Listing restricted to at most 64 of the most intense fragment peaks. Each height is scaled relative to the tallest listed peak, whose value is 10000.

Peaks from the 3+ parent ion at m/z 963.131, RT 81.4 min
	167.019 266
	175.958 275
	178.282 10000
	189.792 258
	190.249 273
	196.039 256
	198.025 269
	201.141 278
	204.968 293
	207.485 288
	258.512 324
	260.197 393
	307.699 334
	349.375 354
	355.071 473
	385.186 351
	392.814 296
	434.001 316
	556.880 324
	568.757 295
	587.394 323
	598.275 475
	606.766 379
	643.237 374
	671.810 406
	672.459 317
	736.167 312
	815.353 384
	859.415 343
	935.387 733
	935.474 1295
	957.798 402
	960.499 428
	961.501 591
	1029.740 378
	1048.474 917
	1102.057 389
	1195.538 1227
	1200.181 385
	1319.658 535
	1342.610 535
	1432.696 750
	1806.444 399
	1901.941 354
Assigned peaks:
260.197	y2 +IK
960.499	y8
1432.696	y13
935.387	b7
1048.474	b8 +I
1195.538	b9 +F
598.275	b9^2+
1342.610	b10 +F
671.810	b10^2+
Interpretation: NIHYDYEIFFINDGSVDDTLQQIK (confidence 90%)
Modifications: none
Chemical formula: C131H191N31O43
Monoisotopic mass: 2886.3712 Da
Intensity explained: 21%
Backbone bonds with an ion: 7 of 23
From protein: Putative glycosyltransferase CsbB (csbB, Q45539)
Protein positions: 32-55
Species: Bacillus subtilis
Precursor neutral mass: 2886.371 Da

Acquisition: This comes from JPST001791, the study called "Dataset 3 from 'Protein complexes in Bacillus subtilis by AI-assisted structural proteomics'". Organism(s): Bacillus subtilis subsp. subtilis str. 168. Sample details: strain: 168; material: cells, soluble proteome; treatment: in-cell crosslinking with DSSO; extract: crosslinked peptides enriched by cation exchange and size exclusion chromatography. The proteins had been digested by trypsin. Mass spectrometer used: Orbitrap Fusion Lumos.